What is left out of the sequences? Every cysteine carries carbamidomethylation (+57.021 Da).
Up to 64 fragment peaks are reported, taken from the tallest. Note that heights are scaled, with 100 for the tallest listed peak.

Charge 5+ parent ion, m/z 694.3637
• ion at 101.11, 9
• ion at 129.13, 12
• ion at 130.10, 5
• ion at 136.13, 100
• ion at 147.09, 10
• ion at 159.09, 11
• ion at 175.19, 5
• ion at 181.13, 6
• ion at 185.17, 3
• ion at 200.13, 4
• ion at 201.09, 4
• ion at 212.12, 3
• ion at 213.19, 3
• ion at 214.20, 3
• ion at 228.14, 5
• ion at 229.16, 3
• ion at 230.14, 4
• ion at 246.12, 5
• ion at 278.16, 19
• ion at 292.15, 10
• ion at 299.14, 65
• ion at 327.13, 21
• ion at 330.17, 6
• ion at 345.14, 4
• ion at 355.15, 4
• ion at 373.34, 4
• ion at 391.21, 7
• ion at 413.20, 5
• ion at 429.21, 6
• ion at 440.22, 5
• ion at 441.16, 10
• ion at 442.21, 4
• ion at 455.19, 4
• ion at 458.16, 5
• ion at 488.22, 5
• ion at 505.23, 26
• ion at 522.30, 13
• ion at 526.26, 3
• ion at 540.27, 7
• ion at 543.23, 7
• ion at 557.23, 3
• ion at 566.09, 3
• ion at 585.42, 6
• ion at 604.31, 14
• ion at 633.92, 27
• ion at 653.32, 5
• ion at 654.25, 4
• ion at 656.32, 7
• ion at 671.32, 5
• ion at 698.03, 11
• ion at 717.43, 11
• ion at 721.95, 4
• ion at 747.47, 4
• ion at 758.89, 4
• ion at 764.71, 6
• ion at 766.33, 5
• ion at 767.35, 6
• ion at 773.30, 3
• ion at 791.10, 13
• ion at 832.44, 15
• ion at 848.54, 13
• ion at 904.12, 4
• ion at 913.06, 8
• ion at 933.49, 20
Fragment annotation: {"159.09": "Imm-W", "175.19": "y1", "488.22": "y4", "633.92": "y11^2", "698.03": "y12^2", "791.10": "y14^2", "832.44": "y21^3", "848.54": "y15^2", "913.06": "y16^2"}
Best candidate: LPGDKEFVSWQQDLEDSVKPTQQARPTVIR (0.90)
Modified residues: none
Monoisotopic mass: 3466.7845 Da
Share of listed intensity explained: 17%
Bond coverage: 8 of 29
Neutral mass: 3466.782 Da
Order not fixed by the main ion series: L1-S9, W10-L14, S17-V18, P20-P26, T27-I29

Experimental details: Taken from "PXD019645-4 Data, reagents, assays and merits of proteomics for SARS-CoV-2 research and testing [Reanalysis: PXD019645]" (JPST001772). Protease for the digest: trypsin. Data were collected on Orbitrap Fusion Lumos. The fragment scans are low resolution (about ±0.5 m/z).